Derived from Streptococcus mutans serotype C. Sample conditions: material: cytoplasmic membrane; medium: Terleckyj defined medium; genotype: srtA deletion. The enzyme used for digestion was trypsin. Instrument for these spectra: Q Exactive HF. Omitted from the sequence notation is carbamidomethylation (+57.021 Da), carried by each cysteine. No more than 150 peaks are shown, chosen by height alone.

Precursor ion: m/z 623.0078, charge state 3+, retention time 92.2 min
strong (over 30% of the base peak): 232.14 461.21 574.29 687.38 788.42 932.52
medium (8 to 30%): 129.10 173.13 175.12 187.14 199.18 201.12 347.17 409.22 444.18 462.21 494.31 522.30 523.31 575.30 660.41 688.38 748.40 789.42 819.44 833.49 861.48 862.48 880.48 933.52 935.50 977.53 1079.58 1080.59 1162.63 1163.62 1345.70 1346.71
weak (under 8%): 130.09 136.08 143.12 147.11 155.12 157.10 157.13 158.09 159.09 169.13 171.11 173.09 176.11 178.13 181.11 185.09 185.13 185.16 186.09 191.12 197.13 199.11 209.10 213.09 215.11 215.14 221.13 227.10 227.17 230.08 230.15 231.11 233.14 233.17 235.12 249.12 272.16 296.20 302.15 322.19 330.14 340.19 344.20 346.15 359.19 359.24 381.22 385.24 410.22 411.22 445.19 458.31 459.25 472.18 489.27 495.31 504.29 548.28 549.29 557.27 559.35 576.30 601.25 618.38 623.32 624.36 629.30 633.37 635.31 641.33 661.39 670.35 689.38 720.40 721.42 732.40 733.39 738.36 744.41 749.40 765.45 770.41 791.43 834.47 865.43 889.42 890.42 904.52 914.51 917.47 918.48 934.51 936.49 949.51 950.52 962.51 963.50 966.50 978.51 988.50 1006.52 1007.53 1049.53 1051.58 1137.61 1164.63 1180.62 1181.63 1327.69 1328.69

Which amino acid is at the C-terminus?
Arginine, R.

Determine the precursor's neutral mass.
That works out to 1866.002 Da: (m/z − 1.00728) × 3.

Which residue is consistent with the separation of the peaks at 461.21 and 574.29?
Gap 113.08: leucine or isoleucine (L/I), residue mass 113.08.

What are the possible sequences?
LSLAHPEIAFTLINDGR
Reliability: near certain

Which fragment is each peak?
574.29: y5 | 232.14: y2 | 461.21: y4 | 687.38: y6 | 788.42: y7 | 932.52: b9 | 522.30: b5 | 575.30: y5 isotope | 1162.63: b11-H2O | 861.48: b8 | 933.52: b9 isotope | 748.40: b7 | 187.14: internal-TL-CO | 935.50: y8 | 494.31: a5 | 1079.58: b10 | 789.42: y7 isotope | 688.38: y6 isotope | 173.13: a2 | 444.18: y4-NH3 | 1345.70: y12 | 1346.71: y12 isotope | 462.21: y4 isotope | 201.12: b2 | 175.12: y1 | 409.22: internal-SLAH | 862.48: b8 isotope | 1080.59: b10 isotope | 199.18: internal-LI-CO | 523.31: b5 isotope | 833.49: a8 | 347.17: y3 | 235.12: internal-HP | 227.10: internal-PE | 936.49: y8 isotope | 1180.62: b11 | 158.09: y1-NH3 | 215.14: internal-TL | 231.11: y4^2+ | 1006.52: y9 | 215.11: y2-NH3 | 720.40: a7 | 557.27: y5-NH3 | 221.13: internal-FT-CO | 322.19: internal-LAH | 209.10: internal-AH | 1181.63: b11 isotope | 749.40: b7 isotope | 340.19: internal-PEI | 411.22: internal-PEIA | 914.51: b9-H2O | 227.17: internal-LI | 1327.69: y12-H2O | 904.52: a9 | 917.47: y8-H2O | 249.12: internal-FT | 344.20: y6^2+ | 233.14: y2 isotope | 576.30: y5 2nd isotope | 1007.53: y9 isotope | 197.13: internal-TL-H2O | 689.38: y6 2nd isotope | 1328.69: y12-H2O isotope | 330.14: y3-NH3 | 296.20: b3-H2O | 230.08: internal-ND | 770.41: y7-H2O | 918.48: y8-H2O isotope | 410.22: internal-SLAH isotope | 181.11: internal-AH-CO | 185.13: internal-LA | 495.31: a5 isotope | 199.11: internal-PE-CO | 670.35: y6-NH3 | 504.29: b5-H2O | 385.24: b4 | 272.16: internal-SLA | 459.25: y8-H2O^2+ | 157.13: internal-LA-CO

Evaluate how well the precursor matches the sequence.
+0.9 ppm, based on a calculated m/z of 623.0073.